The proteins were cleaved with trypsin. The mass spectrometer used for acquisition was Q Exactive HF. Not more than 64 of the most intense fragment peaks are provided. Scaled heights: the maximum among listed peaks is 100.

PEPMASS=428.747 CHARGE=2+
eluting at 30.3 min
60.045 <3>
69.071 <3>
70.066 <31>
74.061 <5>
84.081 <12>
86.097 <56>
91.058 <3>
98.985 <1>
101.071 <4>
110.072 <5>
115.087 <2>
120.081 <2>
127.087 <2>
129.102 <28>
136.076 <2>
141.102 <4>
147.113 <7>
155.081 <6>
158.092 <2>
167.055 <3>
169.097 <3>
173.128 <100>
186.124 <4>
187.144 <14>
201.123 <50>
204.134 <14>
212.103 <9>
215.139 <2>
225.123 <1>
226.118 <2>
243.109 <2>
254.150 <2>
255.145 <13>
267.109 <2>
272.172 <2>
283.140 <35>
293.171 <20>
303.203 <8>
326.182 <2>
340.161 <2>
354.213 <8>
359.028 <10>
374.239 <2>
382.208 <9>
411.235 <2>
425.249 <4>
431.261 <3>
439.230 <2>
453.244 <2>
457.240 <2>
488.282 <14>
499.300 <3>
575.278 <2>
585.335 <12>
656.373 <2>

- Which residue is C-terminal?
  K, that is, lysine.

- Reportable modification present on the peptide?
  No, none to report.

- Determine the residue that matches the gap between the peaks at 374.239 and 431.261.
  A difference of 57.022 is observed; it matches glycine (G), residue mass 57.021.

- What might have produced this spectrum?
  SLAPGGAVGK (confidence 99%)

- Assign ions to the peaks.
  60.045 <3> a1
69.071 <3> ?
70.066 <31> imm P
74.061 <5> ?
84.081 <12> imm K-17
86.097 <56> imm L/I
91.058 <3> ?
98.985 <1> ?
101.071 <4> ?
110.072 <5> ?
115.087 <2> ?
120.081 <2> ?
127.087 <2> int(PG-28)
129.102 <28> y1-18
136.076 <2> ?
141.102 <4> int(AP-28)
147.113 <7> y1
155.081 <6> int(PG)
158.092 <2> ?
167.055 <3> ?
169.097 <3> int(AP)
173.128 <100> a2
186.124 <4> y2-18
187.144 <14> ?
201.123 <50> b2
204.134 <14> y2
212.103 <9> int(PGG)
215.139 <2> ?
225.123 <1> ?
226.118 <2> int(APG)
243.109 <2> ?
254.150 <2> b3-18
255.145 <13> ?
267.109 <2> ?
272.172 <2> ?
283.140 <35> int(APGG)
293.171 <20> y7(2+)
303.203 <8> y3
326.182 <2> ?
340.161 <2> ?
354.213 <8> ?
359.028 <10> ?
374.239 <2> y4
382.208 <9> int(PGGAV)
411.235 <2> ?
425.249 <4> ?
431.261 <3> y5
439.230 <2> int(PGGAVG)
453.244 <2> ?
457.240 <2> ?
488.282 <14> y6
499.300 <3> ?
575.278 <2> ?
585.335 <12> y7
656.373 <2> y8

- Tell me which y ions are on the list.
  y1, y2, y3, y4, y5, y6, y7 and y8.

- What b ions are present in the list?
  b2.